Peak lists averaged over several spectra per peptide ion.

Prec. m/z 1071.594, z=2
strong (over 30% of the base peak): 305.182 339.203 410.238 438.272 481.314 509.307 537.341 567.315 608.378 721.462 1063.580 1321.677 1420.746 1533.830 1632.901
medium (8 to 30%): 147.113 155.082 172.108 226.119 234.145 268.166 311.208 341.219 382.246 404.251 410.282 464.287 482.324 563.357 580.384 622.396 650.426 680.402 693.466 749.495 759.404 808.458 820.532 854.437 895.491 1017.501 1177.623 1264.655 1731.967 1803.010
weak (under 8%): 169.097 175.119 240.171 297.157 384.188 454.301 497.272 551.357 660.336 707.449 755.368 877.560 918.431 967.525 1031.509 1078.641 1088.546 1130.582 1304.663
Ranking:
* APGLAVVLVGSN[+0.9840]PASQIYVASK (0.99)
Formula: C97H160N24O30 | Calculated monoisotopic mass: 2141.1732 Da | Share of listed intensity explained: 62% | Taxon: Escherichia coli | Order taken from the database: A1-P2, S11-N12, P13-A14
Assignments: 509.307 = b6, 339.203 = b4, 1063.580 = y10, 608.378 = b7, 438.272 = int(PGLAV), 721.462 = b8, 537.341 = int(PGLAVV), 481.314 = a6, 567.315 = y5, 305.182 = y3, 410.238 = b5, 268.166 = int(PGL), 820.532 = b9, 311.208 = a4, 382.246 = a5, 404.251 = y4, 226.119 = b3, 580.384 = a7, 234.145 = y2, 680.402 = y6, 895.491 = y8, 482.324 = a6 iso1, 155.082 = int(PG), 693.466 = a8, 808.458 = y7, 147.113 = y1, 341.219 = int(GLAV), 759.404 = y15-17(2+), 169.097 = b2, 497.272 = int(PASQI), 877.560 = b10, 660.336 = int(PASQIY), 384.188 = int(PASQ)

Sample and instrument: This sample is of Escherichia coli origin. Fragment ions were generated by HCD.